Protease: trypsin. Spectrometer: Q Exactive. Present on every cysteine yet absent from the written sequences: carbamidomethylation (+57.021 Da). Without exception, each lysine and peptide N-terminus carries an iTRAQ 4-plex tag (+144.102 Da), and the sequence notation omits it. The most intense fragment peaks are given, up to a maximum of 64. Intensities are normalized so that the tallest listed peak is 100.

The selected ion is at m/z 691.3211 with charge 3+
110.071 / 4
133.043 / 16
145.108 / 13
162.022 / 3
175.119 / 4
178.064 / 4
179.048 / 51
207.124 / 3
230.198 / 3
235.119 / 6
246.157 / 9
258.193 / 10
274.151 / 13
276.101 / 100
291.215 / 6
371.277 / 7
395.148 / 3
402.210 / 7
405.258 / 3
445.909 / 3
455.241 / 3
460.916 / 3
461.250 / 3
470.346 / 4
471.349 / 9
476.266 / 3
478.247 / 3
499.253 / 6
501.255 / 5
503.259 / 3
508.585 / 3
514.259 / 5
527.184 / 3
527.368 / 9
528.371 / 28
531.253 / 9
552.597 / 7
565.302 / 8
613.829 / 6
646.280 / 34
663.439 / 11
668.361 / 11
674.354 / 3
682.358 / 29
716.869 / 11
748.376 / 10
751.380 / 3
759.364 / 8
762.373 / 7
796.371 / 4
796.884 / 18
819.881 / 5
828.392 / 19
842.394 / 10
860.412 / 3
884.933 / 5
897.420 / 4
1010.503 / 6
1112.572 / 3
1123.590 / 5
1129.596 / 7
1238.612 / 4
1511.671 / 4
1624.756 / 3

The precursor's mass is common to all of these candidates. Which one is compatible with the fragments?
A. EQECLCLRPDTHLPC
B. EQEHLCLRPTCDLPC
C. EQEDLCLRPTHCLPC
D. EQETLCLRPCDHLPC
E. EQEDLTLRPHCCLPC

The answer is E. Series b and y, matched ions: 6 for A, 7 for B, 9 for C, 6 for D and 14 for E.

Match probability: 99%
Peak identities:
- 179.048: y1
- 276.101: y2
- 274.151: b1
- 402.210: b2
- 531.253: b3
- 646.280: b4
- 759.364: b5
- 860.412: b6
- 1129.596: b8
- 565.302: b8(2+)
- 613.829: b9(2+)
- 682.358: b10(2+)
- 762.373: b11(2+)
- 842.394: b12(2+)
- 1112.572: b8-NH3
- 246.157: a1
- 503.259: a3
- 207.124: int. PH-CO
- 235.119: int. PH
- 395.148: int. PHC
- 110.071: Imm-H
- 133.043: Imm-C(cam)
- 145.108: cleaved tag